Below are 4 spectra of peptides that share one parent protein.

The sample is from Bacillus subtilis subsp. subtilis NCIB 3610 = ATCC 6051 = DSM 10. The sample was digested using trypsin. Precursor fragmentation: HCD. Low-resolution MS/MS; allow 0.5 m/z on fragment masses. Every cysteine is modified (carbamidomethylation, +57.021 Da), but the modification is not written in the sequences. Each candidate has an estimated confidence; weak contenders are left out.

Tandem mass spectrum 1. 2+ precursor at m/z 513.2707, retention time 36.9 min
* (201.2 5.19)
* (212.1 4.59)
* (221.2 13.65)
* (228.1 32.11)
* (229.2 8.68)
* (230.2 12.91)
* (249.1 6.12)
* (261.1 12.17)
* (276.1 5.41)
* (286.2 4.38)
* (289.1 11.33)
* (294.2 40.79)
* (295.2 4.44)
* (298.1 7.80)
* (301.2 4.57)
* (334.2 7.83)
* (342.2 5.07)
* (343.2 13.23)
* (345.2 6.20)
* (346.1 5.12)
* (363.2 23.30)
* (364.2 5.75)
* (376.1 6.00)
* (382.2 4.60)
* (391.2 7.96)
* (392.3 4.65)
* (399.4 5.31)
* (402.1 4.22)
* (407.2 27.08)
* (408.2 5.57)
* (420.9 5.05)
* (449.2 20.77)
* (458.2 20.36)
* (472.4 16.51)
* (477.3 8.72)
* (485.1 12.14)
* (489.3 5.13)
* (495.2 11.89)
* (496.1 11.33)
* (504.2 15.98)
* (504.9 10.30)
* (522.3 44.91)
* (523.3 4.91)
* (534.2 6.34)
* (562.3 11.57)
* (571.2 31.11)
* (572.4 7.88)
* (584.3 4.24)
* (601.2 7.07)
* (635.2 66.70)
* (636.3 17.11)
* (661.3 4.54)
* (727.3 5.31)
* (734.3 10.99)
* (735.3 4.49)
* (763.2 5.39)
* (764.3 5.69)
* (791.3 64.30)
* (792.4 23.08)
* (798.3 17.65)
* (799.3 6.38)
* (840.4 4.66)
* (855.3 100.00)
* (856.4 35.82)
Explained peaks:
294.2	y2
407.2	y3
522.3	y4
635.2	y5
798.3	y6
855.3	y7
228.1	b3
391.2	b4
276.1	y2-H2O
601.2	b6-H2O
363.2	a4
408.2	y3+i
523.3	y4+i
636.3	y5+i
799.3	y6+i
856.4	y7+i
Candidate: GLGYIDIM[+15.9949]K [high]

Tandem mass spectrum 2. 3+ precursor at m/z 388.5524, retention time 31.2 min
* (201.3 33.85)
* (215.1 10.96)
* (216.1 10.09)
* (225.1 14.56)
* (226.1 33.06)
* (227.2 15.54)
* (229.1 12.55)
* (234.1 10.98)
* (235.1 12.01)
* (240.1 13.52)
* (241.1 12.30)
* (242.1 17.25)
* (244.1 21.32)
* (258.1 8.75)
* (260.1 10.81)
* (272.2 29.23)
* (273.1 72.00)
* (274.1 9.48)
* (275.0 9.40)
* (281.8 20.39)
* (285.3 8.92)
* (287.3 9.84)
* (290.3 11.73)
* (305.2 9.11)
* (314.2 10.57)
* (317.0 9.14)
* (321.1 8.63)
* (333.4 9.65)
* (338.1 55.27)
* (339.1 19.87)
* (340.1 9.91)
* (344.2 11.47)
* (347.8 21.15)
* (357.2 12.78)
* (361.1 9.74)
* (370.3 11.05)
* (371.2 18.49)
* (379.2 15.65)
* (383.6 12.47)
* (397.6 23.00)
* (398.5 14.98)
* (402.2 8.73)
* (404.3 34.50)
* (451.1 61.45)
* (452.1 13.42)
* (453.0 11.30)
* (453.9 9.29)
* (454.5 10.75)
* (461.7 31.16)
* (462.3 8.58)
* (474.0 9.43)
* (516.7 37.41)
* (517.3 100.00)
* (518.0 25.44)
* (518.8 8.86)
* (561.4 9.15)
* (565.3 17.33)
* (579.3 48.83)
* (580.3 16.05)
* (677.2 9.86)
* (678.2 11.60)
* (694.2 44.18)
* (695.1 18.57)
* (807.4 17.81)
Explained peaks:
338.1	y2
451.1	y3
579.3	y4
290.3	y4²⁺
694.2	y5
347.8	y5²⁺
807.4	y6
404.3	y6²⁺
461.7	y7²⁺
242.1	b2
225.1	b2-NH3
357.2	b3 or b6²⁺
452.1	y3+i
580.3	y4+i
695.1	y5+i
Candidate: LQDLDKLYR [high]

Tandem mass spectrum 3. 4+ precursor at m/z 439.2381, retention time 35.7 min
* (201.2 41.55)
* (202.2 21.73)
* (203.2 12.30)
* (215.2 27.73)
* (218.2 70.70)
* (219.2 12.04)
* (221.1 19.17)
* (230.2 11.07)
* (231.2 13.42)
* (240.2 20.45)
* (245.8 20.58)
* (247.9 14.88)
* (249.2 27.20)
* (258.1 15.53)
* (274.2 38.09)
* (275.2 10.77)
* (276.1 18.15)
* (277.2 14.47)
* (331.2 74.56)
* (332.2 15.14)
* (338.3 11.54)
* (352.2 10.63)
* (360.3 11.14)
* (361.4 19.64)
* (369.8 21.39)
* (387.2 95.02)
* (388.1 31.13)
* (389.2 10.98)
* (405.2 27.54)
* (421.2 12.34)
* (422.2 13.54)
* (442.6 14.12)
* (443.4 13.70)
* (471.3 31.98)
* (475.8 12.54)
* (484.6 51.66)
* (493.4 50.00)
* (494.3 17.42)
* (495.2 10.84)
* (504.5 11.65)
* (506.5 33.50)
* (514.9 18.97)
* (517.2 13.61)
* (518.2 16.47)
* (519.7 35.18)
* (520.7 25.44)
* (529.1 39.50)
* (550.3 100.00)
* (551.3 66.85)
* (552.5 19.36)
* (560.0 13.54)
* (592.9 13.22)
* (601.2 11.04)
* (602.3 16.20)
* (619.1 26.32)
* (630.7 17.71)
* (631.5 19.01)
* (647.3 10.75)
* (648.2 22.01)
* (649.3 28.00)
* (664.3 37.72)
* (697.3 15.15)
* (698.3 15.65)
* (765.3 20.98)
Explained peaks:
218.2	y2
331.2	y3
494.3	y4
551.3	y5
698.3	y6
504.5	y9²⁺
619.1	y11²⁺
258.1	b2
405.2	b3
493.4	b8²⁺
529.1	b9²⁺
630.7	b11²⁺
387.2	b3-H2O
230.2	a2
602.3	b10²⁺ or b5-NH3
388.1	b3-H2O+i
Candidate: KEFITQHTAFGYLAK [high]

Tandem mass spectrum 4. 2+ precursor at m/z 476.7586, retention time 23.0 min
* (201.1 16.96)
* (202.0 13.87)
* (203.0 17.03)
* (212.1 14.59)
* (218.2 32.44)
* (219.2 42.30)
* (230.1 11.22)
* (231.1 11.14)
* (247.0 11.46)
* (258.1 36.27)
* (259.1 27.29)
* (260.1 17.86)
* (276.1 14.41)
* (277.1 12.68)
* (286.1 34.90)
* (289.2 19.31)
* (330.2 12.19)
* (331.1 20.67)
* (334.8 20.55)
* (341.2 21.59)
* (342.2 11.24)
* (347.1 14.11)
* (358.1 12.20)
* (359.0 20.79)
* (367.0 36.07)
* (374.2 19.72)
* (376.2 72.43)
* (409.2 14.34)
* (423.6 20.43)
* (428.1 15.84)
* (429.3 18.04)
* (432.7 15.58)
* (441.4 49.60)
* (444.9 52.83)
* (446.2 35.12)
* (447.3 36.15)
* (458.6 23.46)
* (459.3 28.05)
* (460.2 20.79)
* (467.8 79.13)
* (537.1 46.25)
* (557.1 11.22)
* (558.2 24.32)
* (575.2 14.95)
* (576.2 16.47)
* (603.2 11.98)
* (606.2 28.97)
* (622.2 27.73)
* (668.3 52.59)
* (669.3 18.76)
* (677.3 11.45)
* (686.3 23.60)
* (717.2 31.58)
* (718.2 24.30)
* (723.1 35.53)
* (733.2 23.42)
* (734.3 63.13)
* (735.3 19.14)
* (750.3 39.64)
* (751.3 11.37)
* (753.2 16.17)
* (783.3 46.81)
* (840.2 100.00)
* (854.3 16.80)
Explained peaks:
218.2	y2
331.1	y3
376.2	y6²⁺
330.2	b3
459.3	b4
622.2	b5
201.1	y2-NH3
467.8	parent-H2O²⁺
Candidate: NSKEYIAK [fairly high]

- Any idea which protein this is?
  High-affinity zinc uptake system protein ZnuA (znuA, O34966).

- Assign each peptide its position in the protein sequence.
  NSKEYIAK (181-188), LQDLDKLYR (189-197), KEFITQHTAFGYLAK (206-220), GLGYIDIMK (297-305).

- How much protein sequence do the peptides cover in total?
  Coverage by residue: 41 of 319 (13%).